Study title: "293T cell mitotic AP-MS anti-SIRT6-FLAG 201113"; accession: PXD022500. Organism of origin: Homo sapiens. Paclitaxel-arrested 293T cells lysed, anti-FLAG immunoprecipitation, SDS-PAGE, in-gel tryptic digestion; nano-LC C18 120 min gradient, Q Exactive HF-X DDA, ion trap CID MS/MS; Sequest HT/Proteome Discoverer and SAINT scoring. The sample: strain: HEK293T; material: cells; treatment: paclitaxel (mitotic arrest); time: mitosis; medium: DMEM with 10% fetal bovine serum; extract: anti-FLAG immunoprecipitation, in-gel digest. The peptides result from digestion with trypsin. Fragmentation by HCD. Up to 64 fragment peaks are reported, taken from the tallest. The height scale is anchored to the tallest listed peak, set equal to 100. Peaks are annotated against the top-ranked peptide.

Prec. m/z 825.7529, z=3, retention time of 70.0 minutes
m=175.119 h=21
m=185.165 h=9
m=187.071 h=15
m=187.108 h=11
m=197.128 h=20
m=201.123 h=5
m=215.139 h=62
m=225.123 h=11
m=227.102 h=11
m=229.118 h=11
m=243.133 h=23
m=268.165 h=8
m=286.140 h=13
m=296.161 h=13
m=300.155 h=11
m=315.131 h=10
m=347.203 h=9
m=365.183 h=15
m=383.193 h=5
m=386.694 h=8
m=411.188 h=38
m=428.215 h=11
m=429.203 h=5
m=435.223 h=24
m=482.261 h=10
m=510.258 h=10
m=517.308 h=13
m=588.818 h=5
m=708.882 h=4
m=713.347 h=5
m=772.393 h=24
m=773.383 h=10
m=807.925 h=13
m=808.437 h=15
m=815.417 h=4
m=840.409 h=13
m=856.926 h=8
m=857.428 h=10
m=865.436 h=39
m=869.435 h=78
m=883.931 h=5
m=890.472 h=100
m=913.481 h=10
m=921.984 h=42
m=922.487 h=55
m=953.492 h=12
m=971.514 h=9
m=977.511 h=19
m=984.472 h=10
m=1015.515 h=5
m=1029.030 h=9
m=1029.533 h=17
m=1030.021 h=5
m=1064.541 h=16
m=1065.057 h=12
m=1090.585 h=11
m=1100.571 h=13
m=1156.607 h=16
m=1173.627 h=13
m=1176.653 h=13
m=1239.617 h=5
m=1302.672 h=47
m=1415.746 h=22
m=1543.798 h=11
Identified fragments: 175.12 is y1; 347.20 is y3; 517.31 is y5; 890.47 is y8; 977.51 is y9; 1090.59 is y10; 243.13 is b2; 429.20 is b4; 1015.52 is y18-17^2; 225.12 is b2-18; 296.16 is b3-18; 411.19 is b4-18; 510.26 is b5-18; 215.14 is a2; 286.14 is internal ADV; 300.16 is internal LAD; 315.13 is internal DAQ; 428.22 is internal LDAQ
Proposed peptides: {"ELADVLDAQIEM[+57.0215]LSPFEAVATR": 0.20, "ELADVLD[+57.0215]AQIEMLSPFEAVATR": 0.05, "ELADVLDAQIE[+57.0215]MLSPFEAVATR": 0.05}